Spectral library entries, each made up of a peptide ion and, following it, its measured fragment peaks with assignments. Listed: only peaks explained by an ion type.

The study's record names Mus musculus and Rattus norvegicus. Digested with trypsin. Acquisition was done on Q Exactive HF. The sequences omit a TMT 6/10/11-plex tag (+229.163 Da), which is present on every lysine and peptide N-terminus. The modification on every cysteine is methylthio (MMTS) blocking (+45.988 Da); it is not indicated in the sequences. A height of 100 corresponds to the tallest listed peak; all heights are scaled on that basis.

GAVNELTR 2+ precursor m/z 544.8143
175.118:100 y1
700.378:96 b5
571.337:70 b4
358.226:67 b2
230.169:51 cleaved tag
457.295:51 b3
330.232:47 a2
389.248:33 y3
158.091:33 y1-17
287.189:32 b1
914.508:22 b7
259.138:22 y2-17
813.463:21 b6
244.091:20 internal NE
112.087:13 R-17 immonium
429.300:13 a3
215.138:10 internal LT
536.306:9 precursor-17^2+
372.220:8 y3-17
216.097:8 internal NE-28
214.117:5 internal VN
171.111:5 internal AV
How sure: confident

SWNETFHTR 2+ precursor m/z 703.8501
110.071:100 H immonium
230.169:94 cleaved tag
695.340:36 precursor-17^2+
175.118:30 y1
317.201:25 b1
159.091:24 W immonium
694.847:23 precursor-18^2+
994.483:20 b6
661.337:18 y5
560.285:17 y4
746.361:17 b4
289.205:17 a1
617.318:16 b3
120.080:16 F immonium
1090.496:14 y8
285.132:12 internal FH
847.412:11 b5
276.164:11 y2
475.284:11 a2
1131.529:6 b7
How sure: confident

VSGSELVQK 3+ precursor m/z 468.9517
689.363:100 b5
504.331:79 y2
376.273:52 y1
230.169:49 cleaved tag
802.446:48 b6
661.367:29 a5
487.304:26 y2-17
603.400:23 y3
560.320:23 b4
473.290:16 b3
301.242:15 a1
329.237:15 b1
532.326:12 a4
542.311:11 b4-18
416.269:8 b2
774.454:8 a6
486.323:7 y2-18
244.156:6 y2-17^2+
671.352:6 b5-18
901.514:4 b7
302.204:3 y3^2+
716.481:2 y4
How sure: confident

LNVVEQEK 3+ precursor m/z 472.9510
457.294:100 b2
556.362:92 b3
230.169:58 cleaved tag
376.273:46 y1
528.368:40 a3
343.252:33 b1
505.315:32 y2
655.430:27 b4
762.415:25 y4
633.373:20 y3
315.257:17 a1
429.299:15 a2
616.346:13 y3-17
744.403:11 y4-18
784.473:10 b5
487.305:9 y2-18
308.185:8 y3-18^2+
615.363:3 y3-18
627.434:3 a4
229.117:2 internal VE
201.122:2 internal VE-28
How sure: confident